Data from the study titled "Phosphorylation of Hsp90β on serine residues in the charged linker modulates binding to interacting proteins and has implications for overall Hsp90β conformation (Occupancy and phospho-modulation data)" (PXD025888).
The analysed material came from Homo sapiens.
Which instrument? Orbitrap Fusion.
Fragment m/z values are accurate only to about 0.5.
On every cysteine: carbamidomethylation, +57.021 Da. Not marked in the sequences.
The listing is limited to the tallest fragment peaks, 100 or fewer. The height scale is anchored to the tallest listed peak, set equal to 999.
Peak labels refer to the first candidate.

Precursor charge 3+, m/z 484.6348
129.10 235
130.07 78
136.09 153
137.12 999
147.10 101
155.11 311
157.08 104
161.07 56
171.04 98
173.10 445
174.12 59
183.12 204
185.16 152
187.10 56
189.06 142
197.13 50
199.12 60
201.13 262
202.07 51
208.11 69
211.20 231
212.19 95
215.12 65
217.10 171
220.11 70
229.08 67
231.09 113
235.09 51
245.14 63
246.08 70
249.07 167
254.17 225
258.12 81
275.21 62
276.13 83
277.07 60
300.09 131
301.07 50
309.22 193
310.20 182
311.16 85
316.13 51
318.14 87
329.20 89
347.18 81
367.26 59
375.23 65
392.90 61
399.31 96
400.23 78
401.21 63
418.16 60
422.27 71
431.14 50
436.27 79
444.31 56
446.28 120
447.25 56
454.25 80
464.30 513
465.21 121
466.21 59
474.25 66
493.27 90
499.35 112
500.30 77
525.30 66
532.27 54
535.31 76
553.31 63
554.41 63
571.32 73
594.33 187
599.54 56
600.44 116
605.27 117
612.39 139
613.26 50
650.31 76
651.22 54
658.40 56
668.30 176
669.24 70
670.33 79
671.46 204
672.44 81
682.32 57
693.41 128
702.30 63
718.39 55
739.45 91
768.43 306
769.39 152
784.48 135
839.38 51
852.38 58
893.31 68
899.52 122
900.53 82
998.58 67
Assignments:
- y1 +K[+8.0142], 155.11
- y2 +V, 254.17
- y3 +L, 367.26
- y4 +P, 464.30
- y5 +K[+8.0142], 600.44
- y6 +A, 671.46
- y7 +L, 784.48
- y7(2+), 392.90
- y8 +D, 899.52
- y9 +V, 998.58
- y12(2+) +TSE, 658.40
- b4, 454.25
- b5 +V, 553.31
- b6 +D, 668.30
- b8 +LA, 852.38
- y1-H2O, 137.12
- y4-H2O, 446.28
- b2-H2O, 220.11
- b5-H2O, 535.31
- y4 13C, 465.21
- b6 13C, 669.24
- y6 13C, 672.44
- y8 13C, 900.53
Match: K[+8.0142]TSEVDLAK[+8.0142]PLVK[+8.0142] - 99%
Mods: a heavy SILAC label on K1, a heavy SILAC label on K9 and a heavy SILAC label on K13
Precursor mass error: +0.3 ppm
Share of listed intensity explained: 33%
Cleavages seen: 10 of 12
Source protein: Programmed cell death 6-interacting protein (PDCD6IP, Q8WUM4)
Location: 11-23
Taxon: Homo sapiens
Order not shown by the fragments: T2-E4